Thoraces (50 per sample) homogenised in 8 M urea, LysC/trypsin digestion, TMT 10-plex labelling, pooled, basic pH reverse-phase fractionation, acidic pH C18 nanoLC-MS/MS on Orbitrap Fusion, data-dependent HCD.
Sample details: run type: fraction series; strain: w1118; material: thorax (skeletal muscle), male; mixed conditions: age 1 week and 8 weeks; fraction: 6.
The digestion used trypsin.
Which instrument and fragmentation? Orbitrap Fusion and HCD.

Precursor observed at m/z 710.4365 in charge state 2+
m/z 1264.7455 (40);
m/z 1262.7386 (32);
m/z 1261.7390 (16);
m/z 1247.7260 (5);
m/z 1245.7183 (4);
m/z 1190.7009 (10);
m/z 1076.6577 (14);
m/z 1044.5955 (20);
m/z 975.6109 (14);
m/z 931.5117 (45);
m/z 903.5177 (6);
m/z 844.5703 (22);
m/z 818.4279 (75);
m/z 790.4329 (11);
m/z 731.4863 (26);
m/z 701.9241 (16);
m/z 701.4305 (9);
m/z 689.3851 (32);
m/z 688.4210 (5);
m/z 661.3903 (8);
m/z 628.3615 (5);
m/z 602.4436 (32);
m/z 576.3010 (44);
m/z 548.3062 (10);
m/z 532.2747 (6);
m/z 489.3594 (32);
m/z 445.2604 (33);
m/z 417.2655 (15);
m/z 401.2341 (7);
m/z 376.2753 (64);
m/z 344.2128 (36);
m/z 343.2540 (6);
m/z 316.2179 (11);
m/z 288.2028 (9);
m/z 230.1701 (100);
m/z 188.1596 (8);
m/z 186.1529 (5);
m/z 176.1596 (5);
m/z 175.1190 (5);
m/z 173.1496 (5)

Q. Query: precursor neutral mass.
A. That works out to 1418.858 Da: (m/z − 1.00728) × 2.

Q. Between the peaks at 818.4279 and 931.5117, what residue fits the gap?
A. For a gap of 113.0838, the match is leucine or isoleucine (L/I), with residue mass 113.0841.

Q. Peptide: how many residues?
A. A total of 8 residues.

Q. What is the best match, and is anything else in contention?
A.
1. [TMT6plex]-NTMLELLK[TMT6plex] (secure)

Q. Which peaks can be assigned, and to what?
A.
376.2753,y1
489.3594,y2
602.4436,y3
731.4863,y4
844.5703,y5
975.6109,y6
1076.6577,y7
344.2128,b1
445.2604,b2
576.3010,b3
689.3851,b4
818.4279,b5
931.5117,b6
1044.5955,b7
316.2179,a1
417.2655,a2
548.3062,a3
661.3903,a4
790.4329,a5
903.5177,a6
701.4305,prec-H2O^2+
701.9241,prec-NH3^2+
230.1701,intact tag

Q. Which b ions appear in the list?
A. b1, b2, b3, b4, b5, b6 and b7.

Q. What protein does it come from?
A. Trehalose transporter 1 (Tret1, A1Z8N1), residues 623 to 630.